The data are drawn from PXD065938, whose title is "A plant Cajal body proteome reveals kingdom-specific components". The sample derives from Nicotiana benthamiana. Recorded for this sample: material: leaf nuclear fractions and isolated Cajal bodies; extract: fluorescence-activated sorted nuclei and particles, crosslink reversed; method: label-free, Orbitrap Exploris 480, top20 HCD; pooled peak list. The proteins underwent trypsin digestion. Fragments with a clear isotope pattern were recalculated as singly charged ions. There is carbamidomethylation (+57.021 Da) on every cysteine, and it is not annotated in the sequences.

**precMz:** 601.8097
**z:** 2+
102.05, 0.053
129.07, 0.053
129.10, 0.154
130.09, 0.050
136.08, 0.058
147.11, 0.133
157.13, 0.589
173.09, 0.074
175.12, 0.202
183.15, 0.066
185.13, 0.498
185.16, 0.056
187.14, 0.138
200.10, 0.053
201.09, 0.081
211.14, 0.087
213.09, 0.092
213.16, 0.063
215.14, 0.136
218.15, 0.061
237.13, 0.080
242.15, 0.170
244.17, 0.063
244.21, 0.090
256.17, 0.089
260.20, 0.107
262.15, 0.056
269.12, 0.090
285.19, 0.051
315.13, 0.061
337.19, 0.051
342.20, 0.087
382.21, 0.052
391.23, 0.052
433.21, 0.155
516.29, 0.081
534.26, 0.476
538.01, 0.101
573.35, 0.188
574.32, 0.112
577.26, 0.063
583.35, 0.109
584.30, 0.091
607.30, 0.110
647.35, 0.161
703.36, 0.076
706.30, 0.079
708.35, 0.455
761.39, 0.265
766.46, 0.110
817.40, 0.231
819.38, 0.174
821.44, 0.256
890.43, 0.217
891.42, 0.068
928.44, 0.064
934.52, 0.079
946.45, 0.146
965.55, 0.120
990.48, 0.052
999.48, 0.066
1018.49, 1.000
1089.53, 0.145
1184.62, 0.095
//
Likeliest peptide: LAGAENLTGNSR 99%
Modified residues: none | Calculated monoisotopic mass: 1201.6051 Da | Explained intensity: 50% | Backbone bonds with an ion: 10 of 11 | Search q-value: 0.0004
Ion assignments: {"y(1) +R": 175.12, "y(2) +S": 262.15, "y(4) +GN": 433.21, "y(5) +T": 534.26, "y(6) +L": 647.35, "y(7) +N": 761.39, "y(8) +E": 890.43, "y(10) +GA": 1018.49, "y(11) +A": 1089.53, "b(2) +LA": 185.13, "b(3) +G": 242.15, "a(2)": 157.13, "int AG": 129.07, "int AE-28": 173.09, "int LT-28": 187.14, "int AGA": 200.10, "int AE": 201.09, "int LT": 215.14, "int AEN": 315.13, "immonium E": 102.05}